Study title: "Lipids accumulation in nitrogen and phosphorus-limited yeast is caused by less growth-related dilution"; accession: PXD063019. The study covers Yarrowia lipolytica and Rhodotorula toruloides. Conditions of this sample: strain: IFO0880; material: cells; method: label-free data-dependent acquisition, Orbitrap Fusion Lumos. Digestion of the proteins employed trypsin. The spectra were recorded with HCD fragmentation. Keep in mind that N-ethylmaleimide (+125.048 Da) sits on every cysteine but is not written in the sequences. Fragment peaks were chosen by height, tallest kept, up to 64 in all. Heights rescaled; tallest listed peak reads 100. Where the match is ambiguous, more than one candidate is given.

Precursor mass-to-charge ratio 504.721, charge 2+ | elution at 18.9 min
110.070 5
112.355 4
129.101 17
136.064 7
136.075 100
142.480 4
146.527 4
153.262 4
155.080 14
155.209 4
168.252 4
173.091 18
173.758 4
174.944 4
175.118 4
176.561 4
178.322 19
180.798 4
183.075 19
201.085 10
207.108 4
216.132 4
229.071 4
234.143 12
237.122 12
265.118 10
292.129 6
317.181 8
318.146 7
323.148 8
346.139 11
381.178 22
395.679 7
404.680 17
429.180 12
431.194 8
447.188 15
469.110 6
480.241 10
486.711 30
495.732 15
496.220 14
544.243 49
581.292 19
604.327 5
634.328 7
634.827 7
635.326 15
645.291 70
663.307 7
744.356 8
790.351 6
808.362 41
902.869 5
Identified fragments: y2+ = 234.143, y3+ = 381.178, y4+ = 544.243, y5+ = 645.291, y5++ = 323.148, y6+ = 808.362, y6++ = 404.680, b2+ = 201.085, y1-H2O+ = 129.101, y2-H2O+ = 216.132, y3-CH4SO+ = 317.181, y4-CH4SO+ = 480.241, y5-CH4SO+ = 581.292, y6-CH4SO+ = 744.356, y6-H2O+ = 790.351, y6-H2O++ = 395.679, y7-H2O++ = 431.194, b2-H2O+ = 183.075, b3-H2O+ = 346.139, b4-H2O+ = 447.188, a2+ = 173.091, int YT-CO = 237.122, int YT = 265.118, Y immonium = 136.075
Top hit: EAYTYM[+15.9949]SK (98%)
Molecular formula: C44H65N9O16S | Share of listed intensity explained: 68% | Backbone bonds with an ion: 5 of 7 | Neutral mass: 1007.427 Da | Stretches of unproven order: E1-A2, S7-K8